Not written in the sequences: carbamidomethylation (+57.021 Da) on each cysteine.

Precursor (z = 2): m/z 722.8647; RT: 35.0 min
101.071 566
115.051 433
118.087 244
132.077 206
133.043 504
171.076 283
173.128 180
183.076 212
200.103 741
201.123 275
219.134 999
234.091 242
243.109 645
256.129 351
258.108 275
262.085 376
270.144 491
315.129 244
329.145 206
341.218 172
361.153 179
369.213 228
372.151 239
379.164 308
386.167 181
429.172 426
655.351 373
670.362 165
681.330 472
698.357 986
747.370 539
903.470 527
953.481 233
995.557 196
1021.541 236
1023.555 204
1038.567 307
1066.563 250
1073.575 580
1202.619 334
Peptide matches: {"(+43.01)-AQEGLRPGTLCTV": "99%"}
Chemical formula: C59H101N19O21S
From protein: Cathepsin G (CTSG, P08311)
Location: 132-144
Measured neutral mass: 1443.715 Da
Matched peaks: [(101.071, "imm Q"), (115.051, "b1"), (118.087, "y1"), (133.043, "imm C(cam)"), (201.123, "y2-H2O"), (219.134, "y2"), (234.091, "int(CT-CO)"), (243.109, "b2"), (256.129, "int(PGT)"), (258.108, "int(QE)"), (262.085, "int(CT)"), (315.129, "int(QEG)"), (361.153, "y3-H2O"), (369.213, "int(PGTL)"), (372.151, "b3"), (379.164, "y3"), (429.172, "b4"), (670.362, "a6"), (681.330, "b6-NH3"), (698.357, "b6"), (747.370, "y7"), (903.470, "y8"), (953.481, "b9"), (1038.567, "a10"), (1066.563, "b10"), (1073.575, "y10"), (1202.619, "y11")]

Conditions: Source species: Homo sapiens. The sample: material: lung tissue; clinical group: lung squamous cell carcinoma tumor; method: label-free LC-MS/MS, Q Exactive, basic reversed-phase fractionation; fraction: bRPLC fraction 09. Fragmented using HCD.